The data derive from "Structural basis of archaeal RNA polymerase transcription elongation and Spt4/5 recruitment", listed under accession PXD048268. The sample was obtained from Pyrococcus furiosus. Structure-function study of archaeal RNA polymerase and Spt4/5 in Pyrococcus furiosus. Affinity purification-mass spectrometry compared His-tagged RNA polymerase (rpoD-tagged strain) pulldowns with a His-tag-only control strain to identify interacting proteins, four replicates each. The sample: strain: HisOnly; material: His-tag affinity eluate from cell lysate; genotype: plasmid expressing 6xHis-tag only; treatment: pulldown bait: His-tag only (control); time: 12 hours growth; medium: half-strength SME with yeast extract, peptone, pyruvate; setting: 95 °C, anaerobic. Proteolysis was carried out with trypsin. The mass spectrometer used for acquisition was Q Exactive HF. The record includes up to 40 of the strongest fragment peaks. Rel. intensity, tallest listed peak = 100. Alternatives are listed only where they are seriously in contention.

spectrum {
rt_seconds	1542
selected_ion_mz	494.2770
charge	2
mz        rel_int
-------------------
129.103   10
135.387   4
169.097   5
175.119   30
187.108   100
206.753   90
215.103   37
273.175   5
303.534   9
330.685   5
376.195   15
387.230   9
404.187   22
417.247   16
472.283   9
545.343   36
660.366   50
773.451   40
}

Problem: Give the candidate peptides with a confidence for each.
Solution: DVLDKLER (0.99)

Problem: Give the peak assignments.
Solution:
175.12 → y1
417.25 → y3
545.34 → y4
273.18 → y4++
660.37 → y5
330.69 → y5++
773.45 → y6
387.23 → y6++
215.10 → b2
187.11 → a2

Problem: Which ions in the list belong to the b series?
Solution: b2.